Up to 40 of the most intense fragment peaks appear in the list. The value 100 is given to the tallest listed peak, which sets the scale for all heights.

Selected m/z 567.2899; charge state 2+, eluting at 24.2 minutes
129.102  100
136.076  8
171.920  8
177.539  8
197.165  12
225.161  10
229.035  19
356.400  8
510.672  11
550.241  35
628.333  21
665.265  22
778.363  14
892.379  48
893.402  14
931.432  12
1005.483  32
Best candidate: KLNIDTRNC[Carbamidomethyl], probability 0.99
Mods: carbamidomethylation on C9
Formula: C45H80N16O16S
Calculated mass: 1132.5659 Da
Precursor error: -0.6 ppm
Share of listed intensity explained: 42%
Backbone bonds with an ion: 5 of 8
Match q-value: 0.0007
Protein: Actin-related protein 2 (ACTR2, P61160)
Protein positions: 97-105
Species: Homo sapiens
Labelled peaks: 225.16 (b2-NH3) | 550.24 (y4) | 665.27 (y5) | 778.36 (y6) | 892.38 (y7) | 1005.48 (y8)

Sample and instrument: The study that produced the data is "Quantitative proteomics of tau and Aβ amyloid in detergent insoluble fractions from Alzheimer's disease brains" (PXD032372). Sample species: Homo sapiens. The sample: material: frontal cortex; clinical group: Alzheimer's disease. The proteins had been digested by Lys-N. Fragmentation was carried out by HCD, with Orbitrap Eclipse as the instrument.